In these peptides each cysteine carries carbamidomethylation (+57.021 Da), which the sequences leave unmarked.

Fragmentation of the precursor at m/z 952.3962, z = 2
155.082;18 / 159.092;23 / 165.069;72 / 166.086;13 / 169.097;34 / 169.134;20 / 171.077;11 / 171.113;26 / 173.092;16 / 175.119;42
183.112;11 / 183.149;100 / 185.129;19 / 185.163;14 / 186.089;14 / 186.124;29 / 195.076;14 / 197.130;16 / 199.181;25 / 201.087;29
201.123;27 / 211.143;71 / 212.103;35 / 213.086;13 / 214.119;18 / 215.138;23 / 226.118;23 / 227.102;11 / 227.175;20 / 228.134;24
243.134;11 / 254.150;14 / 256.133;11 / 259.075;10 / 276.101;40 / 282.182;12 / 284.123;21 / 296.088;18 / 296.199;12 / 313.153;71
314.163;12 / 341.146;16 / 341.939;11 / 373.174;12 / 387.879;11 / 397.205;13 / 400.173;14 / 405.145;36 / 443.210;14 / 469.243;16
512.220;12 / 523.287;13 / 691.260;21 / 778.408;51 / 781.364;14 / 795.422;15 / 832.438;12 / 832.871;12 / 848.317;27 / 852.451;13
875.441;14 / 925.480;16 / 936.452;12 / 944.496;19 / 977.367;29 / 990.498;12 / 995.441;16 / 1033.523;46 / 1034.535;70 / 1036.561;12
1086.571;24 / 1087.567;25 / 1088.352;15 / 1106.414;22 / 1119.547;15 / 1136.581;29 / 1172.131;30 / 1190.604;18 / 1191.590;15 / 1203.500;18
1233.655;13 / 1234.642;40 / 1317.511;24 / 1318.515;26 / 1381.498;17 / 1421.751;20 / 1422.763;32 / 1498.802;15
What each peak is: 166.086: y1, 212.103: b2-CH4SO, 259.075: b2-NH3, 276.101: b2, 313.153: y2, 341.146: b3-CH4SO, 405.145: b3, 523.287: y4, 691.260: b11(2+), 936.452: y7, 1088.352: b9-NH3, 1381.498: b11
Proposed peptide: M[Oxidation]QEEGDFDHFEPIFF (prob. 75%)
Neutral mass: 1902.778 Da

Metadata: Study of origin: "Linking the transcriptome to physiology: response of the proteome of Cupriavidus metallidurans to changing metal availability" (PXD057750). The sample was sourced from Cupriavidus metallidurans CH34. The sample: medium: Tris-buffered mineral salt medium with sodium gluconate. The protease here was trypsin. Acquired on Orbitrap Exploris 480 with HCD.